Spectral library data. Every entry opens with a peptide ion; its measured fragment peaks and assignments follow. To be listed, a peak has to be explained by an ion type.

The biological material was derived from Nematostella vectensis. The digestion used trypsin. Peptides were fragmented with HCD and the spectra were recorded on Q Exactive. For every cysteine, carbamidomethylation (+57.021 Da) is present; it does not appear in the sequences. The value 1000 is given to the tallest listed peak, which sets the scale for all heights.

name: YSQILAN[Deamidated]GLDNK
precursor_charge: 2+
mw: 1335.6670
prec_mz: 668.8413
pk 101.071 1000 [immonium Q]
pk 129.102 312 [y1-H2O]
pk 136.076 642 [immonium Y]
pk 143.118 76 [GL-CO internal]
pk 147.113 96 [y1]
pk 171.113 124 [GL internal]
pk 214.154 131 [QI-CO internal]
pk 216.098 166 [SQ internal]
pk 223.108 168 [a2]
pk 242.150 81 [QI internal]
pk 251.102 115 [b2]
pk 261.156 396 [y2]
pk 329.182 144 [SQI internal]
pk 361.151 335 [b3-H2O]
pk 376.183 132 [y3]
pk 379.161 401 [b3]
pk 464.251 107 [a4]
pk 492.246 166 [b4]
pk 534.788 171 [y10-H2O²⁺]
pk 546.288 322 [y5]
pk 661.314 531 [y6]
pk 732.352 694 [y7]
pk 845.435 643 [y8]
pk 958.521 290 [y9]
Match confidence: very strong

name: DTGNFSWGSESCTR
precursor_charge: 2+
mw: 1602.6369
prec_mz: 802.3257
pk 120.081 161 [immonium F]
pk 159.092 119 [immonium W]
pk 175.119 202 [y1]
pk 189.087 167 [a2]
pk 199.071 109 [b2-H2O]
pk 217.081 182 [b2]
pk 256.092 122 [b3-H2O]
pk 388.146 217 [b4]
pk 523.231 206 [y4]
pk 535.212 191 [b5]
pk 739.302 184 [y6]
pk 796.325 1000 [y7]
pk 982.402 603 [y8]
pk 1069.437 799 [y9]
pk 1216.512 264 [y10]
Match confidence: very strong